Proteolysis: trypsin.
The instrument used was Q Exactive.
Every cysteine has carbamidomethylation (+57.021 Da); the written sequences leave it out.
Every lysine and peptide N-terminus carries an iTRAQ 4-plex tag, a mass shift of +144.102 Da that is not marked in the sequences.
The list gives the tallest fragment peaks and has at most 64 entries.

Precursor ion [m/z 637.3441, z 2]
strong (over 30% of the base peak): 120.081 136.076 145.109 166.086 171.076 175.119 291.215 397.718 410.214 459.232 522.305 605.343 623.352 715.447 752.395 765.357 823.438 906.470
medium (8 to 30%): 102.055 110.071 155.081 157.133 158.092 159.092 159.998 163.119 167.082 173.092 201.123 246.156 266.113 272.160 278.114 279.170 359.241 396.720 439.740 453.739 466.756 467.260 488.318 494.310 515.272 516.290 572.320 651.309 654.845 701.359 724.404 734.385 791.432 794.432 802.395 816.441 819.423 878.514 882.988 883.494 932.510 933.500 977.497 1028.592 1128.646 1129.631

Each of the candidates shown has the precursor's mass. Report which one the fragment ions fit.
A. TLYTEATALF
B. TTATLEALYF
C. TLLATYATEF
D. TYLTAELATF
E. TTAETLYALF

A fits best.

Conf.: very high
Matched peaks: 102.055: E immonium, 120.081: F immonium, 136.076: Y immonium, 145.109: intact tag, 166.086: y1+, 246.156: b1+, 279.170: y2+, 359.241: b2+, 494.310: a3+, 522.305: b3+, 605.343: b4-H2O+, 623.352: b4+, 724.404: a5+, 734.385: b5-H2O+, 752.395: b5+, 823.438: b6+, 906.470: b7-H2O+, 977.497: b8-H2O+